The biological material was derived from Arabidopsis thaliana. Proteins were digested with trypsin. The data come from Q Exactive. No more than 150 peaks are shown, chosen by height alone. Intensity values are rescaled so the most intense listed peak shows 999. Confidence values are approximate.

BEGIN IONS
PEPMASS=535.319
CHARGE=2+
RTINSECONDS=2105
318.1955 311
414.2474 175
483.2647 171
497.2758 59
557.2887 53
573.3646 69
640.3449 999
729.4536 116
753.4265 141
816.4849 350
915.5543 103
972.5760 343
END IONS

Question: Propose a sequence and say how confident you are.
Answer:
* PGVSGVIAELK, probability 99%

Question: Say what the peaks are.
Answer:
b6	497.2758
y5	573.3646
y7	729.4536
y8	816.4849
y9	915.5543
y10	972.5760

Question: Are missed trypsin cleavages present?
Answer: Missed sites: 0.